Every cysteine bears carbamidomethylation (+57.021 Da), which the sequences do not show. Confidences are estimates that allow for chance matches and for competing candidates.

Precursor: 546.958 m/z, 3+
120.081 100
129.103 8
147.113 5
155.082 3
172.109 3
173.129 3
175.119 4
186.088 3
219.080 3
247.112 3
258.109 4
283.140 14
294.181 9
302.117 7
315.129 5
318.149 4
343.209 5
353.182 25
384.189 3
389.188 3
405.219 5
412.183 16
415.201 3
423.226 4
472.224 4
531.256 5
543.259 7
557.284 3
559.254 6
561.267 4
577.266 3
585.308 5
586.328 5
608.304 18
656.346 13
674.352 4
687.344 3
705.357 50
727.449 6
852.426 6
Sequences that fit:
- AAVM(ox)ATLLFPGQEFK 0.99
Modified residues: oxidation on M4 | Matched intensity: 85% | Bonds covered: 9 of 14
Interpreted peaks: {"147.11": "y(1)", "294.18": "y(2)", "423.23": "y(3)", "608.30": "y(5)", "705.36": "y(6)", "353.18": "y(6)(2+)", "852.43": "y(7)", "389.19": "b(4)", "561.27": "b(6)", "674.35": "b(7)", "129.10": "y(1)-H2O", "405.22": "y(3)-H2O", "687.34": "y(6)-H2O", "543.26": "b(6)-H2O", "656.35": "b(7)-H2O", "155.08": "int PG", "186.09": "int GQ", "219.08": "int M(ox)A", "247.11": "int VM(ox)", "258.11": "int QE", "283.14": "int PGQ", "315.13": "int GQE", "318.15": "int AVM(ox)", "412.18": "int PGQE", "559.25": "int PGQEF", "120.08": "imm. F"}

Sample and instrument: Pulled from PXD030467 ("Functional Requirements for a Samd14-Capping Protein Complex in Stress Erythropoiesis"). Sample conditions: organism: Mus musculus; material: G1E-ΔEnh cells, anti-HA pulldown. Run on Q Exactive.